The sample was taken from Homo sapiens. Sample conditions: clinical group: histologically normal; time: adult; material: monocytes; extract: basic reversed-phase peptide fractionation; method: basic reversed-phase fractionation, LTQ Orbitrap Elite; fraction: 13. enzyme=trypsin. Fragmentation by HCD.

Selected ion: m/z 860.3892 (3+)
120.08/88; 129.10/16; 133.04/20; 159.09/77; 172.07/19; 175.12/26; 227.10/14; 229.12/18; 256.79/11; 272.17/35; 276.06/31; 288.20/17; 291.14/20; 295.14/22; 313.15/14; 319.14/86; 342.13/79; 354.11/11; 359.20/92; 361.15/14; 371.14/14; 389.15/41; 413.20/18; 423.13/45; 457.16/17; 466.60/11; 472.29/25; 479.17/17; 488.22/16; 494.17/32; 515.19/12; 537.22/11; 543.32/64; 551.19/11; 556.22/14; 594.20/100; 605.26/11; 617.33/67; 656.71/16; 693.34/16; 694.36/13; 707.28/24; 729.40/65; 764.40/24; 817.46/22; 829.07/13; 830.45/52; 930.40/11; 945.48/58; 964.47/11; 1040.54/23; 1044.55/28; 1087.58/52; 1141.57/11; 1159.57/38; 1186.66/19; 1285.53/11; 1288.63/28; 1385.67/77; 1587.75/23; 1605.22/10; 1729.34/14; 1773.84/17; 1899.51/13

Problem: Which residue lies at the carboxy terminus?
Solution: It is arginine (R).

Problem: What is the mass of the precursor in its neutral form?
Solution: Multiplying (m/z − 1.00728) by 3 gives a neutral mass of 2578.146 Da.

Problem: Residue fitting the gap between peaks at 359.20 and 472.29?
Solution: The gap equals 113.09 and corresponds to leucine or isoleucine (L/I), which has a residue mass of 113.08.

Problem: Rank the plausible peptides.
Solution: (+43.01)-GAFC(+57.02)DLVWSDPEDVDTWAISPR 0.99

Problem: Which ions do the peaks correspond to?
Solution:
* 120.08 = imm(F)
* 133.04 = imm(C(cam))
* 159.09 = imm(W)
* 172.07 = b(2)
* 175.12 = y(1)
* 227.10 = internal-PE
* 229.12 = internal-DL
* 272.17 = y(2)
* 276.06 = internal-C(+57.02)D
* 291.14 = a(3)
* 319.14 = b(3)
* 342.13 = internal-DPE
* 359.20 = y(3)
* 389.15 = internal-C(+57.02)DL
* 423.13 = internal-FC(+57.02)D
* 457.16 = internal-DPED
* 472.29 = y(4)
* 479.17 = b(4)
* 488.22 = internal-C(+57.02)DLV
* 494.17 = internal-AFC(+57.02)D
* 543.32 = y(5)
* 556.22 = internal-PEDVD
* 594.20 = b(5)
* 693.34 = y(12)(2+)
* 707.28 = b(6)
* 729.40 = y(6)
* 830.45 = y(7)
* 945.48 = y(8)
* 1044.55 = y(9)
* 1141.57 = y(10)-H2O
* 1159.57 = y(10)
* 1385.67 = y(12)

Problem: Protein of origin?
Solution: Serine/threonine-protein phosphatase 6 catalytic subunit (PPP6C, O00743), residues 189 to 210.

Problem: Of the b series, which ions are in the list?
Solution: b2, b3, b4, b5 and b6.

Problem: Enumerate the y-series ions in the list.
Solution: y1, y2, y3, y4, y5, y6, y7, y8, y9, y10 and y12.